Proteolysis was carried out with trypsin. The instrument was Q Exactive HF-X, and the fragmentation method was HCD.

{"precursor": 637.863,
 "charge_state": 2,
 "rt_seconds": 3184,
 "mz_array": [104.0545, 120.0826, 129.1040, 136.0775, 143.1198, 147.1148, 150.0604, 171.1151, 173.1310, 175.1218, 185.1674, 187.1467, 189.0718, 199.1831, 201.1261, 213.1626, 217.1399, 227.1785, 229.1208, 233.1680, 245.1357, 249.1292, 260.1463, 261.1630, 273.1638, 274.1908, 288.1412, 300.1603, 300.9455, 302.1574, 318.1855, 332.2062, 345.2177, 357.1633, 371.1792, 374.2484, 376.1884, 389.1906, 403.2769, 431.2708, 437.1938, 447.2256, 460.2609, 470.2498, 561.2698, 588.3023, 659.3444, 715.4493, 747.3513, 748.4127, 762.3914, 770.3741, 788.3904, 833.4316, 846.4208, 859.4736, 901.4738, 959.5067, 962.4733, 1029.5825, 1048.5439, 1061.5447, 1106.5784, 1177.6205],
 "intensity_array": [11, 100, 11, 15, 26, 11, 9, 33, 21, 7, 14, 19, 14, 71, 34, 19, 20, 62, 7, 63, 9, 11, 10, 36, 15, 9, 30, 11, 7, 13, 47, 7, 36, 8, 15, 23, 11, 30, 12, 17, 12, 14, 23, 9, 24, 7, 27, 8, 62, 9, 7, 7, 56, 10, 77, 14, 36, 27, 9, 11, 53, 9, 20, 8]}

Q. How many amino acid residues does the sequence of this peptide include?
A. The peptide has 11 residues.

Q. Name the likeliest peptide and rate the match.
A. LLFLEAQDPTK (high, 99%)

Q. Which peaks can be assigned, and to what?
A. 120.0826 is imm. F, 199.1831 is a2, 227.1785 is b2, 788.3904 is y7, 1048.5439 is y9, 901.4738 is y8, 345.2177 is y3, 659.3444 is y6, 374.2484 is b3, 147.1148 is y1, 129.1040 is y1-18, 770.3741 is y7-18, 588.3023 is y5

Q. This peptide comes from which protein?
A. ATP-dependent Clp protease proteolytic subunit (clpP, A0AB35FXP7, Leuconostoc gelidum), residues 46 to 56; number of other genes with the same peptide: 1.

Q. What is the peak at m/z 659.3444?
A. m/z: 659.3444 | Ion: y6 | Description: the last 6 residues (AQDPTK), charge 1+

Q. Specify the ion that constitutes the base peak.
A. The peak at m/z 120.0826 belongs to imm. F, i.e. the immonium ion of phenylalanine.